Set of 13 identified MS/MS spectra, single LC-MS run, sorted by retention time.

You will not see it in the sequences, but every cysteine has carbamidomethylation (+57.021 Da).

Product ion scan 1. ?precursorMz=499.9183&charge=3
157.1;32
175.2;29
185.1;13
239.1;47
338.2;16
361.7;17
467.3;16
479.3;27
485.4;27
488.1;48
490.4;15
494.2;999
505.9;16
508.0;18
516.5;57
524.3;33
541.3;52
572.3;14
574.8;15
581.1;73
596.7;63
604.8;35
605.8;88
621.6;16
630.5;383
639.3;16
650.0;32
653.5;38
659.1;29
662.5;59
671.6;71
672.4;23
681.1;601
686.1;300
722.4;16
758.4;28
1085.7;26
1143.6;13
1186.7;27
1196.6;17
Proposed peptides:
1) HTVEQQSERLDR (almost certain)
Annotation: [(157.1, "y(1)-H2O"), (175.2, "y(1)"), (239.1, "b(2)"), (338.2, "b(3)"), (494.2, "parent-H2O³⁺"), (516.5, "y(8)²⁺"), (541.3, "y(4)-H2O"), (581.1, "y(9)²⁺"), (604.8, "b(10)²⁺"), (630.5, "y(10)²⁺"), (653.5, "b(11)-H2O²⁺"), (662.5, "b(11)²⁺"), (681.1, "y(11)²⁺"), (758.4, "y(6)-NH3")]

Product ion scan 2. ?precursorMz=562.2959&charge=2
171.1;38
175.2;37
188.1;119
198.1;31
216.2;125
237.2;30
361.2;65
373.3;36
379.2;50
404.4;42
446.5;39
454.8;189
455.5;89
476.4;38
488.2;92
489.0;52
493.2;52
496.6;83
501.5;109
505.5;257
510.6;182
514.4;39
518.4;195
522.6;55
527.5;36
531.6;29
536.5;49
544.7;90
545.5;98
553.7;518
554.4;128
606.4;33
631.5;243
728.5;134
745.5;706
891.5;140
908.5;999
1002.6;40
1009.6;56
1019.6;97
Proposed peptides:
1) NTYNLNTKR (almost certain)
Annotation: [(175.2, "y(1)"), (188.1, "a(2)"), (198.1, "b(2)-H2O"), (216.2, "b(2)"), (361.2, "b(3)-H2O"), (373.3, "y(6)²⁺"), (379.2, "b(3)"), (404.4, "y(3)"), (454.8, "y(7)²⁺"), (476.4, "b(4)-NH3"), (493.2, "b(4)"), (496.6, "y(8)-H2O²⁺"), (505.5, "y(8)²⁺"), (518.4, "y(4)"), (553.7, "parent-H2O²⁺"), (606.4, "b(5)"), (631.5, "y(5)"), (728.5, "y(6)-NH3"), (745.5, "y(6)"), (891.5, "y(7)-NH3"), (908.5, "y(7)"), (1009.6, "y(8)")]

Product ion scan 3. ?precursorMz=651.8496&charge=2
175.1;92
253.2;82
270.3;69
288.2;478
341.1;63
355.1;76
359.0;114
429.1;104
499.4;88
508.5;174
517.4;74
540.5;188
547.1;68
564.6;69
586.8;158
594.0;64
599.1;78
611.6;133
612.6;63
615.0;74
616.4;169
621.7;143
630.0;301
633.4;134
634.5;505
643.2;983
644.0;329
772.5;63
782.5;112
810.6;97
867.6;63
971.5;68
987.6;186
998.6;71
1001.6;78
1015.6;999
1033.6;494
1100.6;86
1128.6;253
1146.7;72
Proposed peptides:
1) IRGGHTYTEIR (highly likely)
Annotation: [(175.1, "y(1)"), (253.2, "b(2)-NH3"), (288.2, "y(2)"), (341.1, "y(5)²⁺"), (508.5, "b(9)²⁺ or y(9)-H2O²⁺"), (517.4, "y(9)²⁺"), (643.2, "parent-H2O²⁺"), (782.5, "y(6)"), (987.6, "a(9)"), (998.6, "b(9)-NH3"), (1015.6, "b(9)"), (1033.6, "y(9)"), (1100.6, "a(10)"), (1128.6, "b(10)")]

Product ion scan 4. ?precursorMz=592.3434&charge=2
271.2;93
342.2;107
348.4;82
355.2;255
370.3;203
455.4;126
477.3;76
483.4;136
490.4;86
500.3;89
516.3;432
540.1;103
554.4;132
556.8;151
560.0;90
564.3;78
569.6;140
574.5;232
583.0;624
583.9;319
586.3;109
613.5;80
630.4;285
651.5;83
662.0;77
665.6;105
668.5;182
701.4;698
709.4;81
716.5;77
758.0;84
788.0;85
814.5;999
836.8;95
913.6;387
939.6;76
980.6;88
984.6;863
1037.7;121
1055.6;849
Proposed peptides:
1) KAAVLANPAGSGK (almost certain)
Annotation: [(271.2, "b(3)"), (348.4, "y(4)"), (370.3, "b(4)"), (455.4, "a(5)"), (483.4, "b(5)"), (516.3, "y(6)"), (554.4, "b(6)"), (583.0, "parent-H2O²⁺"), (630.4, "y(7)"), (651.5, "b(7)-NH3"), (668.5, "b(7)"), (701.4, "y(8)"), (814.5, "y(9)"), (913.6, "y(10)"), (980.6, "b(11)"), (984.6, "y(11)"), (1037.7, "b(12)"), (1055.6, "y(12)")]

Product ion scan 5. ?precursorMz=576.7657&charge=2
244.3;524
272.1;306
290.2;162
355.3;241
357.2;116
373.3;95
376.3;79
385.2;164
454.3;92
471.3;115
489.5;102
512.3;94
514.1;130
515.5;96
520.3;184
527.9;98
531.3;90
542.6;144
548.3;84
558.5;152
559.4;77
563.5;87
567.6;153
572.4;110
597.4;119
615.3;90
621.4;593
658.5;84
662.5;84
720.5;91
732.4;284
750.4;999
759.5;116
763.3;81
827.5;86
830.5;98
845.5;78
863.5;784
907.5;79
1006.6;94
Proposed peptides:
1) ECIETFEPK (almost certain)
Annotation: [(244.3, "y(2)"), (272.1, "b(2)-H2O"), (290.2, "b(2)"), (355.3, "y(3)-H2O"), (373.3, "y(3)"), (385.2, "b(3)-H2O"), (512.3, "y(8)²⁺"), (520.3, "y(4)"), (615.3, "b(5)-H2O"), (621.4, "y(5)"), (732.4, "y(6)-H2O"), (750.4, "y(6)"), (845.5, "y(7)-H2O"), (863.5, "y(7)"), (1006.6, "b(8) or y(8)-NH3")]

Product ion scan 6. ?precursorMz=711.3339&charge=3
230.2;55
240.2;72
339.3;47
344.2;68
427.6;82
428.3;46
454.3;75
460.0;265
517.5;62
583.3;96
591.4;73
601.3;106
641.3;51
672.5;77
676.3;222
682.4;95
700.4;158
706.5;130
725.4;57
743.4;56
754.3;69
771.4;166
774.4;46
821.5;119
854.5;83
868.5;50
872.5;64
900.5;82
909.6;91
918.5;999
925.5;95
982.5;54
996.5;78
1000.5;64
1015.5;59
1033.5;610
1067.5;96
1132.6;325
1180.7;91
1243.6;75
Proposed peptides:
1) EQVDEVATQVDPDDTETLK (almost certain)
Annotation: [(230.2, "a(2)"), (240.2, "b(2)-H2O"), (339.3, "b(3)-H2O"), (344.2, "y(3)-NH3"), (454.3, "b(4)-H2O"), (460.0, "y(8)²⁺"), (517.5, "y(9)²⁺"), (583.3, "b(5)-H2O"), (591.4, "y(5)"), (601.3, "b(5)"), (682.4, "b(6)-H2O"), (700.4, "b(6)"), (706.5, "y(6)"), (743.4, "a(7)"), (754.3, "b(7)-NH3"), (771.4, "b(7) or b(14)²⁺"), (821.5, "y(7)"), (854.5, "b(8)-H2O"), (872.5, "b(8)"), (900.5, "y(8)-H2O"), (918.5, "y(8)"), (982.5, "b(9)-H2O"), (1000.5, "b(9)"), (1015.5, "y(9)-H2O"), (1033.5, "y(9)"), (1132.6, "y(10)"), (1243.6, "y(11)-NH3")]

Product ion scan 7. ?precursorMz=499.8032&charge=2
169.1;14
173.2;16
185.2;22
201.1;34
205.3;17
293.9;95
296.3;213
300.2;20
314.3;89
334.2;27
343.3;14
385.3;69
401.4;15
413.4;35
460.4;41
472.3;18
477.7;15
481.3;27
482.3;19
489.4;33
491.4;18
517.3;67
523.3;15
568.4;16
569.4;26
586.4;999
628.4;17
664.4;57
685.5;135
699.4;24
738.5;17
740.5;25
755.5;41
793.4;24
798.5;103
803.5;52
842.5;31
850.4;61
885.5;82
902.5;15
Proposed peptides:
1) LSLVPSGAVR (almost certain)
Annotation: [(173.2, "a(2)"), (201.1, "b(2)"), (293.9, "y(6)²⁺"), (296.3, "b(3)-H2O"), (314.3, "b(3)"), (334.2, "y(7)-H2O²⁺"), (413.4, "b(4)"), (489.4, "y(5)"), (586.4, "y(6)"), (685.5, "y(7)"), (798.5, "y(8)"), (885.5, "y(9)")]

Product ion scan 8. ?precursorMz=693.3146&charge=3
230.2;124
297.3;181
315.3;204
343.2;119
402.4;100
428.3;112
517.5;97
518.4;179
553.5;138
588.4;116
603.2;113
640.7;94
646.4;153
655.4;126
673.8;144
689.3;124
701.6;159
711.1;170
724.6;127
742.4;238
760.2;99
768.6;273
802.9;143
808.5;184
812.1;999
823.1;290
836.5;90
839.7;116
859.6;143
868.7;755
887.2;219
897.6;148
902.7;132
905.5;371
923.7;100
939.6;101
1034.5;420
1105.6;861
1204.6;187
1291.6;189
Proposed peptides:
1) GDGLLSDESVAEYSHDVER (almost certain)
Annotation: [(230.2, "b(3)"), (343.2, "b(4)"), (402.4, "y(10)³⁺"), (428.3, "a(5)"), (518.4, "y(4)"), (553.5, "y(9)²⁺"), (603.2, "y(10)²⁺"), (646.4, "y(11)²⁺"), (655.4, "y(5)"), (711.1, "y(12)²⁺"), (742.4, "y(6)"), (768.6, "y(13)²⁺"), (802.9, "y(14)-H2O²⁺"), (812.1, "y(14)²⁺"), (859.6, "y(15)-H2O²⁺"), (868.7, "y(15)²⁺"), (905.5, "y(7)"), (1034.5, "y(8)"), (1105.6, "y(9)"), (1204.6, "y(10)"), (1291.6, "y(11)")]

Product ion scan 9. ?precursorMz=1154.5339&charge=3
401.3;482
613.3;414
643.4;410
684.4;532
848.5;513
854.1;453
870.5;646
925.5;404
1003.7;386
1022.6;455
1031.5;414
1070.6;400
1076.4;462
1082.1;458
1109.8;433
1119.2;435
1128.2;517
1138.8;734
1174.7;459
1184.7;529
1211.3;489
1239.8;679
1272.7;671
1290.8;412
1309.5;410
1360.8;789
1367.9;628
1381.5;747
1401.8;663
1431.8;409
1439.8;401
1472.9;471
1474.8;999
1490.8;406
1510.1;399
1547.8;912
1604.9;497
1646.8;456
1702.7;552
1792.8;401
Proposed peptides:
1) DLGDISVAAFRSEADVIDDAESDAEADAYFVGK (highly likely)
Annotation: [(401.3, "b(4)"), (613.3, "y(5)"), (684.4, "y(6)"), (870.5, "y(8)"), (1070.6, "y(10)"), (1272.7, "y(12)"), (1401.8, "y(13)"), (1472.9, "y(14)"), (1474.8, "y(28)²⁺"), (1547.8, "b(15)"), (1646.8, "b(16)"), (1702.7, "y(16)")]

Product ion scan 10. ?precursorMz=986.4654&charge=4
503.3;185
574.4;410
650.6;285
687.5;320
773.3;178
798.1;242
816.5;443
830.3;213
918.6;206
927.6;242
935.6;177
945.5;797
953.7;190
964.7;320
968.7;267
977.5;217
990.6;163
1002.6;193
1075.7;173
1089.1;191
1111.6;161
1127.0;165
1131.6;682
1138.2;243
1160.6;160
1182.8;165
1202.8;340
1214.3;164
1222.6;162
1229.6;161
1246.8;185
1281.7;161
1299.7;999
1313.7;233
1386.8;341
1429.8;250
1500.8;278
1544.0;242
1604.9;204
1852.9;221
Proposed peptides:
1) AVMEEAGYGPDNRFSLDWLQYNSPAWEEIANTLR (highly likely)
Annotation: [(503.3, "y(4)"), (574.4, "y(5)"), (650.6, "y(11)²⁺"), (687.5, "y(6)"), (816.5, "y(7)"), (945.5, "y(8)"), (977.5, "a(10)"), (1131.6, "y(9)"), (1202.8, "y(10)"), (1281.7, "y(11)-H2O"), (1299.7, "y(11)"), (1313.7, "b(23)-H2O²⁺"), (1386.8, "y(12)"), (1500.8, "y(13)"), (1852.9, "b(17)")]

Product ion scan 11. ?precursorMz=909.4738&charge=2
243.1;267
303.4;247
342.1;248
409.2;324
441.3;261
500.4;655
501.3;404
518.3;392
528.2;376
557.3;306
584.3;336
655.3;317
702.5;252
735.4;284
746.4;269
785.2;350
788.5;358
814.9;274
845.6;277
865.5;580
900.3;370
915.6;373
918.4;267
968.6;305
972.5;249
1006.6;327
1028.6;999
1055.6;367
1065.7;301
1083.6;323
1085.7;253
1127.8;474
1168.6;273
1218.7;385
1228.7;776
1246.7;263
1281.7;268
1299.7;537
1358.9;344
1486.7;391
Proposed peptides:
1) ELSEMTVLENLMLAPK (highly likely)
Annotation: [(243.1, "b(2)"), (441.3, "b(4)-H2O"), (788.5, "y(14)²⁺"), (900.3, "parent-H2O²⁺"), (915.6, "y(8)"), (1028.6, "y(9)"), (1127.8, "y(10)"), (1228.7, "y(11)")]

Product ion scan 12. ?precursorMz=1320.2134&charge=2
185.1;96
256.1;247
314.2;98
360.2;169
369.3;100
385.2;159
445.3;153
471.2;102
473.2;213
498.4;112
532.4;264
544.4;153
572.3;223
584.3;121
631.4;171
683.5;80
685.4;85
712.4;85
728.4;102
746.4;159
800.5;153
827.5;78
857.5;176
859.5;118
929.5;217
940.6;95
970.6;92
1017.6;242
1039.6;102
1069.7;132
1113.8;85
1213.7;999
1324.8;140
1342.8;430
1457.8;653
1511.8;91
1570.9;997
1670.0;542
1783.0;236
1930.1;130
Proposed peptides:
1) ALALEPDFLVLDEPVSALDVSVQAK (almost certain)
Annotation: [(185.1, "b(2)"), (256.1, "b(3)"), (369.3, "b(4)"), (445.3, "y(4)"), (498.4, "b(5)"), (532.4, "y(5)"), (631.4, "y(6)"), (728.4, "y(7)-H2O"), (746.4, "y(7)"), (857.5, "b(8)"), (859.5, "y(8)"), (970.6, "b(9)"), (1017.6, "y(10)"), (1069.7, "b(10)"), (1213.7, "y(12)"), (1324.8, "y(13)-H2O"), (1342.8, "y(13)"), (1457.8, "y(14)"), (1570.9, "y(15)"), (1670.0, "y(16)"), (1783.0, "y(17)"), (1930.1, "y(18)")]

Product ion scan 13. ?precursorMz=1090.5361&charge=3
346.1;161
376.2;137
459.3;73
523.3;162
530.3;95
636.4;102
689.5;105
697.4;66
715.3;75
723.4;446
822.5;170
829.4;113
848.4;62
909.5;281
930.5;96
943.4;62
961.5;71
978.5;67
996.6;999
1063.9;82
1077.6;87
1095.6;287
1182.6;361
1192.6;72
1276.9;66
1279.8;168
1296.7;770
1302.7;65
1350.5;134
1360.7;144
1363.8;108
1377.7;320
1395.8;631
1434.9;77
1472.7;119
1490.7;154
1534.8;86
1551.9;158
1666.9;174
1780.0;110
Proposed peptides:
1) TEDIAGGANTFDQGIIDGVVNSVSSVSLFGGSR (almost certain)
Annotation: [(346.1, "b(3)"), (376.2, "y(4)"), (459.3, "b(4)"), (523.3, "y(5)"), (530.3, "b(5)"), (636.4, "y(6)"), (689.5, "b(14)²⁺ or y(14)-H2O²⁺"), (697.4, "b(8)-H2O"), (715.3, "b(8)"), (723.4, "y(7)"), (822.5, "y(8)"), (829.4, "b(9)"), (909.5, "y(9)"), (930.5, "b(10)"), (996.6, "y(10)"), (1077.6, "b(11)"), (1095.6, "y(11)"), (1182.6, "y(12)"), (1192.6, "b(12)"), (1279.8, "y(13)-NH3"), (1296.7, "y(13)"), (1302.7, "b(13)-H2O"), (1360.7, "b(14)-NH3"), (1377.7, "b(14)"), (1395.8, "y(14)"), (1472.7, "b(15)-H2O"), (1490.7, "b(15)"), (1534.8, "y(16)-NH3"), (1551.9, "y(16)"), (1666.9, "y(17)"), (1780.0, "y(18)")]

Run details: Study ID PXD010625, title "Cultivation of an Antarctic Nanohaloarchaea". Sample details: run type: fraction series; organism: Candidatus Nanohaloarchaeum antarcticus with Halorubrum lacusprofundi (enrichment co-culture); material: cells (whole cell protein extract); extract: SDS-PAGE gel slice, in-gel trypsin digest; fraction: gel slice 52-95 kDa. Cleavage enzyme: trypsin. What were the spectra measured on? Orbitrap Fusion Lumos. Fragment m/z values are accurate only to about 0.5.